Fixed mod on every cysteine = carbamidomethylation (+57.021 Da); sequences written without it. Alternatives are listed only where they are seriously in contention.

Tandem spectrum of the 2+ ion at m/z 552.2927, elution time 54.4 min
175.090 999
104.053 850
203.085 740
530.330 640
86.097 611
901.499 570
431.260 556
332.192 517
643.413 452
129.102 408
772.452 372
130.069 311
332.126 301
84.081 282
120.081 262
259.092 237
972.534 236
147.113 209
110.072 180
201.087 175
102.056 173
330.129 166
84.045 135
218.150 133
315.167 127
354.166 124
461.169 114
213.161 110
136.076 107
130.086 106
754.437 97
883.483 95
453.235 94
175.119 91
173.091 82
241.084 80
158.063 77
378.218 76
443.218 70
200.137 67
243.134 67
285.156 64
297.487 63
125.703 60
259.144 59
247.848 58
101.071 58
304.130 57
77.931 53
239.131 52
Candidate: MAEEIVVNAK - 0.99
Mods: none; Molecular formula: C47H82N12O16S; Monoisotopic mass: 1102.5692 Da; Matched intensity: 84%; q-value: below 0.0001; Source protein: Gamma-glutamyl phosphate reductase (proA, A0ABM5LVA7); Location: 239-248; Protein's organism: Bacillus atrophaeus; Order taken from the database: none
Matched peaks:
| m/z | ion |
|---|---|
| 175.090 | a2 |
| 104.053 | Imm-M |
| 203.085 | b2 |
| 530.330 | y5 |
| 86.097 | Imm-L/I |
| 901.499 | y8 |
| 431.260 | y4 |
| 332.192 | y3 |
| 643.413 | y6 |
| 129.102 | y1-18 |
| 772.452 | y7 |
| 332.126 | b3 |
| 84.081 | Imm-K-17 |
| 259.092 | int(EE) |
| 972.534 | y9 |
| 147.113 | y1 |
| 201.087 | int(AE) |
| 102.056 | Imm-E |
| 330.129 | int(AEE) |
| 84.045 | Imm-E-18 |
| 218.150 | y2 |
| 315.167 | y3-17 |
| 461.169 | b4 |
| 213.161 | int(IV) |
| 130.086 | y1-17 |
| 883.483 | y8-18 |
| 173.091 | int(AE-28) |
| 241.084 | int(EE-18) |
| 378.218 | y7-17^2 |
| 200.137 | y2-18 |
| 243.134 | int(EI) |
| 285.156 | int(VNA) |
| 304.130 | a3 |

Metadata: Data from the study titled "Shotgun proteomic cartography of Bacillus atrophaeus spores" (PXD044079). Origin (species): Bacillus atrophaeus ATCC 9372. Conditions of this sample: strain: ATCC 9372; material: spores; extract: SDS-PAGE single band, trypsin digest. Enzyme used for proteolysis: trypsin. The spectra were recorded on Q Exactive HF.